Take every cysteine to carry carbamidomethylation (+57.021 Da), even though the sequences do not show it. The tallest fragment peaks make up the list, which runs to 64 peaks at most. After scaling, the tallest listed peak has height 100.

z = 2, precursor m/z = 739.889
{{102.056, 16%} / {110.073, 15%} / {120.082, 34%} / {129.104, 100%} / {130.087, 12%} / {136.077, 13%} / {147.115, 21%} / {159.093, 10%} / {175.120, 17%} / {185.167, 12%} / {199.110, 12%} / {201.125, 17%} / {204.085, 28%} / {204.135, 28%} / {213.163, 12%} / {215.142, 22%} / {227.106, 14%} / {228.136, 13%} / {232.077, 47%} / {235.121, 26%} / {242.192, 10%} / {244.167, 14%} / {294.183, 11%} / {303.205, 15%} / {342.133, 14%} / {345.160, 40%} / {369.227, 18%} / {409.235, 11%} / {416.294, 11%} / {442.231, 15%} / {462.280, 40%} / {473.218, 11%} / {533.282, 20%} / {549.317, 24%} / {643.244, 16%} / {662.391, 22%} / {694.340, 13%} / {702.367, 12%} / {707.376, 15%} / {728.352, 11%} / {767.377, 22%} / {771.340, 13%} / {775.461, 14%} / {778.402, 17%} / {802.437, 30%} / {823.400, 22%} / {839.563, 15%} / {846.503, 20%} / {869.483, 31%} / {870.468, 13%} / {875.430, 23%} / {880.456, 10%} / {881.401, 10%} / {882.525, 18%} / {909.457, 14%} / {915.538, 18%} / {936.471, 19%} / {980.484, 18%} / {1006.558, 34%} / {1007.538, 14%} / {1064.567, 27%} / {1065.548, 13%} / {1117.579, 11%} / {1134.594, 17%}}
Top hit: CALQCAILSPAFK [99%]
Modified residues: only the fixed ones
Chemical formula: C65H107N17O18S2
Calculated monoisotopic mass: 1477.7421 Da
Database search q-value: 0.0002
Peptide ends: one end was not made by the enzyme
Residues whose order the peaks leave open: C1-A2, P10-A11
What each peak is: {"y1": 147.115, "y2": 294.183, "y4": 462.280, "y5": 549.317, "y6": 662.391, "y7": 775.461, "y8": 846.503, "y9": 1006.558, "y10": 1134.594, "b2": 232.077, "b3": 345.160, "b4": 473.218, "y1-H2O": 129.104, "y1-NH3": 130.087, "y10-NH3": 1117.579, "a2": 204.085, "imm(F)": 120.082}

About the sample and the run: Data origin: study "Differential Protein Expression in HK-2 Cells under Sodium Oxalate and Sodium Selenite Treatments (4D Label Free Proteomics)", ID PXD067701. The biological source of the sample is Homo sapiens. The sample: strain: HK-2; material: cells. The protein sample was treated with trypsin for digestion. Spectra from Q Exactive, fragmentation method HCD.